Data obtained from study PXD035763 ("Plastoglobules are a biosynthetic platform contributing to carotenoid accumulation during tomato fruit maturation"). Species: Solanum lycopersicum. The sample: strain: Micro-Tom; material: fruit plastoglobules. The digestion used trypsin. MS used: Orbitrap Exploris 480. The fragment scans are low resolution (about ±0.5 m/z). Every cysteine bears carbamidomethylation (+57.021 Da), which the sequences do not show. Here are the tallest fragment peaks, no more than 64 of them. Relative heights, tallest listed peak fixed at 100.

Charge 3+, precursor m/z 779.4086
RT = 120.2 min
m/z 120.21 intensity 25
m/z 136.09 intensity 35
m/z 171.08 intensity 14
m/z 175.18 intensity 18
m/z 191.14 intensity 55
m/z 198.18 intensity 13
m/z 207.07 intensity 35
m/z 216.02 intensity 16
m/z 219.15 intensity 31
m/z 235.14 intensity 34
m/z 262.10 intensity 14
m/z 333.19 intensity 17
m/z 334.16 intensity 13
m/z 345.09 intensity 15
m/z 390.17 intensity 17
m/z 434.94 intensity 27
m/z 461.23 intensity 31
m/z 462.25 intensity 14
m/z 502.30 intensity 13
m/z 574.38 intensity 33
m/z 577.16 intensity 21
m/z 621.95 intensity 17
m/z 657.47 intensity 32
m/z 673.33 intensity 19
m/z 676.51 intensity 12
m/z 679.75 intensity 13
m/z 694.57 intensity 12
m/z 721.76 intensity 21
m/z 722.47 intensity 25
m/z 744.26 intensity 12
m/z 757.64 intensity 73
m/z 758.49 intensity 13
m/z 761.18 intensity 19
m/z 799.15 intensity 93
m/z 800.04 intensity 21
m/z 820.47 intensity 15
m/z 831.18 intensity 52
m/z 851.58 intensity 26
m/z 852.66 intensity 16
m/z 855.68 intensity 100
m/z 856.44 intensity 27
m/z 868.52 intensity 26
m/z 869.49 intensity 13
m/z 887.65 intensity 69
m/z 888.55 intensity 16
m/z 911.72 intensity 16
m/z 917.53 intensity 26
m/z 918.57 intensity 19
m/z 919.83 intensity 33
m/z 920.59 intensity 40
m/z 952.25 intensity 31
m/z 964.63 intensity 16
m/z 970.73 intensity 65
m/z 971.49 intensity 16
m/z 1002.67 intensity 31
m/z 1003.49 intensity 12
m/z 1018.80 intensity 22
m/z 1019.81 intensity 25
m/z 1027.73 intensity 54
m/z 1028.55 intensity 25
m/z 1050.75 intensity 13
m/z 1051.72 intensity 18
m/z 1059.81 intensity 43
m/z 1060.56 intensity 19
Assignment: AFNTELM(+15.99)AEAFNIPVEIVRR, 99%
Formula: C104H166N28O31S | Bond coverage: 10 of 19 | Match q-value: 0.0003 | Observed mass: 2335.204 Da
Peak identities: 120.21 [imm. F], 175.18 [y1], 191.14 [a2], 219.15 [b2], 333.19 [b3], 434.94 [y7(2+)], 621.95 [y10(2+)], 657.47 [y11(2+)], 676.51 [b6], 757.64 [y13(2+)], 831.18 [y14(2+)], 851.58 [y7-17], 852.66 [y7-17 iso1], 868.52 [y7], 869.49 [y7 iso1], 887.65 [y15(2+)], 952.25 [y16(2+)], 964.63 [y8-17], 1002.67 [y17(2+)], 1059.81 [y18(2+)]